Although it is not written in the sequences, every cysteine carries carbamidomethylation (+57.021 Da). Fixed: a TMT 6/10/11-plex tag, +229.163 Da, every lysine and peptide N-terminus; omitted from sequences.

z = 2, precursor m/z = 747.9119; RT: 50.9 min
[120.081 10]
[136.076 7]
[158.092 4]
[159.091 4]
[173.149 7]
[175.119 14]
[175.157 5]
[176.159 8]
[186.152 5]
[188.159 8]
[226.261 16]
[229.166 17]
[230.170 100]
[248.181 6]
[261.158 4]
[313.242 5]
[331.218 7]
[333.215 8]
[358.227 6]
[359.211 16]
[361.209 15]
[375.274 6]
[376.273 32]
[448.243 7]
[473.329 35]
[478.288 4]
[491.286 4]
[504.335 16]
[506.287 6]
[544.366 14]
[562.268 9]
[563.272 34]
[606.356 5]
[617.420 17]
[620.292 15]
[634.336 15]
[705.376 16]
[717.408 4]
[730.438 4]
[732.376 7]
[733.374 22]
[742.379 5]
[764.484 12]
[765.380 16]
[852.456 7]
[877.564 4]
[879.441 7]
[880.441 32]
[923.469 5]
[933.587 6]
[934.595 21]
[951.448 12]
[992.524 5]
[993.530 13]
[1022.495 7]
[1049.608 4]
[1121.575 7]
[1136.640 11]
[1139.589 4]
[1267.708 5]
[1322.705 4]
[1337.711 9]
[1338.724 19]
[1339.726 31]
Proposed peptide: EFQMWAPK [99%]
Mods: only the fixed ones; Chemical formula: C65[13C]8H109N13[15N]2O16S; Calculated monoisotopic mass: 1493.8107 Da; Precursor error: -0.9 ppm; Explained intensity: 36%; Backbone bonds with an ion: 7 of 7; Species: Homo sapiens; Neutral mass: 1493.809 Da
Annotated peaks: F immonium (120.081) | W immonium (159.091) | tag ion (230.170) | a_1 (331.218) | b_1 (359.211) | y_1 (376.273) | y_2 (473.329) | a_2 (478.288) | b_2 (506.287) | y_3 (544.366) | a_3 (606.356) | b_3 (634.336) | y_4 (730.438) | b_4 (765.380) | b_5 (951.448) | b_6 (1022.495)

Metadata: Source organism: Homo sapiens. The study examines how the kinase MST4 drives osteosarcoma cell proliferation. SaOS-2 osteosarcoma cells overexpressing MST4 were compared with empty-vector control cells (three dish replicates each) by TMT-labelled quantitative proteomics, with follow-up PRM validation and siRNA knockdown of candidate proteins. The sample: strain: SaOS-2; material: osteosarcoma cells; tmt mix: MST4 overexpression and empty vector control, three replicates each. Enzyme: trypsin. For these measurements the instrument was Orbitrap Fusion and fragmentation was done by HCD.